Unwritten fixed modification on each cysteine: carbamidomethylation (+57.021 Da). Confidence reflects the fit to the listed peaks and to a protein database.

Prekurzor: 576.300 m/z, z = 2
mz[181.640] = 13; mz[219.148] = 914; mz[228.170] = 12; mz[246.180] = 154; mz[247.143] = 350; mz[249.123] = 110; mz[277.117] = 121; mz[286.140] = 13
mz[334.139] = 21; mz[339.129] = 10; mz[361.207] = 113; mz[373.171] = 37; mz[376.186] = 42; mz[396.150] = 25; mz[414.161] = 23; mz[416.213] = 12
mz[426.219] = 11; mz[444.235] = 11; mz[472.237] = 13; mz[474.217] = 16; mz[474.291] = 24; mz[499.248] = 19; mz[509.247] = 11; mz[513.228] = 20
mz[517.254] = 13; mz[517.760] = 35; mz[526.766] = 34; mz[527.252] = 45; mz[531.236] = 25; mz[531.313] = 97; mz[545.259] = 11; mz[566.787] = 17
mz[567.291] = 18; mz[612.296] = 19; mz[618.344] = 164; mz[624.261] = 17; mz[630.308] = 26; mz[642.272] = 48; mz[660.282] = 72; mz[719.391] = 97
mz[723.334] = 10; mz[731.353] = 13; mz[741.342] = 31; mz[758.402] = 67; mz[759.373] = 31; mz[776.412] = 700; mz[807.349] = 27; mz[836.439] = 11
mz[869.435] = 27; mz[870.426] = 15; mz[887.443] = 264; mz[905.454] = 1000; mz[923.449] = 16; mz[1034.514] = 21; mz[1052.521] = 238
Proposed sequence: VFEGTSGIDVK, almost certain, 99%
PTMs: none | Chemical formula: C51H82N12O18 | Calculated monoisotopic mass: 1150.5870 Da | Explained intensity: 88% | Bonds covered: 9 of 10 | Taxon: Saccharomyces cerevisiae | Precursor neutral mass: 1150.585 Da | Peptide ends: one end was not made by the enzyme
Explained peaks: y2 = 246.180, y3 = 361.207, y4 = 474.291, y5 = 531.313, y6 = 618.344, y7 = 719.391, y8 = 776.412, y9 = 905.454, y10 = 1052.521, y10^2+ = 526.766, b2 = 247.143, b3 = 376.186, y2-H2O = 228.170, y8-H2O = 758.402, y9-H2O = 887.443, y10-H2O = 1034.514, y10-H2O^2+ = 517.760, a2 = 219.148, precursor-H2O^2+ = 567.291, internal FE-CO = 249.123, internal FE = 277.117, internal GID = 286.140, internal FEG = 334.139, internal SGID = 373.171

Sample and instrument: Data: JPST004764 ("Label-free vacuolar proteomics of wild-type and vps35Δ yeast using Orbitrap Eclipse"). Species of origin: Saccharomyces cerevisiae. Vacuole isolation from stationary-phase cells; digestion with the Preomics iST kit; label-free DDA on an Orbitrap Eclipse with FAIMS (-45/-65 V); Proteome Discoverer search against UniProt yeast, 1% FDR. Conditions of this sample: strain: BY4741; material: isolated vacuoles; genotype: vps35 deletion; time: stationary phase. The digest was prepared with trypsin. Data were collected with HCD fragmentation on Orbitrap Eclipse.